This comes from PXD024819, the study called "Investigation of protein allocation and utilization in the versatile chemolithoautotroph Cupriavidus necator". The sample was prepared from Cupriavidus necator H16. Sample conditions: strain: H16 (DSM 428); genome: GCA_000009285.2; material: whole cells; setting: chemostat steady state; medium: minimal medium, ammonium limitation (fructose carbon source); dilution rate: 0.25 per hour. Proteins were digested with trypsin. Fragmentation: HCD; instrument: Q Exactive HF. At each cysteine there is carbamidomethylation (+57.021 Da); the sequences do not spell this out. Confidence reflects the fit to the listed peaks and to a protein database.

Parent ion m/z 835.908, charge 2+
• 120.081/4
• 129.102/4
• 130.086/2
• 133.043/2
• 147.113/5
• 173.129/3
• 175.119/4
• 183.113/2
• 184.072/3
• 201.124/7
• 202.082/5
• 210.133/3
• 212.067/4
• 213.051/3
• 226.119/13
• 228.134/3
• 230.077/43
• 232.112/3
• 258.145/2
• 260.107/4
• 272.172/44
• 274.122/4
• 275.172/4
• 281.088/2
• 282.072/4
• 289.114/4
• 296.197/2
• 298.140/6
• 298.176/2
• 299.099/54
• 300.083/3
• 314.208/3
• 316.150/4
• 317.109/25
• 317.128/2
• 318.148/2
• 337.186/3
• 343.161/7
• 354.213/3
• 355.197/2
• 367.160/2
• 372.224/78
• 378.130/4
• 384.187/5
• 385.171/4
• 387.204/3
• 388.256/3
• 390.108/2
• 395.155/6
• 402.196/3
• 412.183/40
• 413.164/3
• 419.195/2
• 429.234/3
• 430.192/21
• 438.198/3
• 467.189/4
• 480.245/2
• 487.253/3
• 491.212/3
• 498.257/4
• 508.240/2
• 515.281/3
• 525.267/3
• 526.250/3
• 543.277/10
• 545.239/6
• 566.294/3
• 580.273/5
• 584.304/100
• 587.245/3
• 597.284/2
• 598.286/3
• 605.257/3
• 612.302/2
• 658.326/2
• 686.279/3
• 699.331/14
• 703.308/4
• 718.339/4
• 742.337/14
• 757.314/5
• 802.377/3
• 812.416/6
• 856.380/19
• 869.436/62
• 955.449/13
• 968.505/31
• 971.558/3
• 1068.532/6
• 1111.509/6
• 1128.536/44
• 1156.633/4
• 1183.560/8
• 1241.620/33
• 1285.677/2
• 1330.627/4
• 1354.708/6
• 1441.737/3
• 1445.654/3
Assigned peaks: 147.113 is y_1 | 275.172 is y_2 | 372.224 is y_3 | 487.253 is y_4 | 584.304 is y_5 | 699.331 is y_6 | 812.416 is y_7 | 869.436 is y_8 | 968.505 is y_9 | 1128.536 is y_10 | 1241.620 is y_11 | 1354.708 is y_12 | 1441.737 is y_13 | 230.077 is b_2 | 317.109 is b_3 | 430.192 is b_4 | 543.277 is b_5 | 703.308 is b_6 | 802.377 is b_7 | 129.102 is y_1-H2O | 130.086 is y_1-NH3 | 258.145 is y_2-NH3 | 354.213 is y_3-H2O | 355.197 is y_3-NH3 | 566.294 is y_5-H2O | 1111.509 is y_10-NH3 | 612.302 is y_11-H2O++ | 212.067 is b_2-H2O | 213.051 is b_2-NH3 | 299.099 is b_3-H2O | 300.083 is b_3-NH3 | 412.183 is b_4-H2O | 413.164 is b_4-NH3 | 525.267 is b_5-H2O | 526.250 is b_5-NH3 | 686.279 is b_6-NH3 | 955.449 is b_9-NH3 | 202.082 is a_2 | 289.114 is a_3 | 402.196 is a_4 | 515.281 is a_5 | 173.129 is int. SL-CO | 183.113 is int. SL-H2O | 201.124 is int. SL | 226.119 is int. PQ | 232.112 is int. CV-CO | 260.107 is int. CV | 274.122 is int. LC | 296.197 is int. SLL-H2O | 298.140 is int. DSL-H2O | 314.208 is int. SLL | 316.150 is int. DSL | 317.128 is int. CVG | 387.204 is int. LLC | 429.234 is int. DSLL | 438.198 is int. PDPQ | 133.043 is imm(C(cam))
Leading candidate: NDSLLCVGLDPDPQK, 99%
Share of listed intensity explained: 77%
Bond coverage: 13 of 14
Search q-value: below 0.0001
Taxon: Cupriavidus necator
Order taken from the database: N1-D2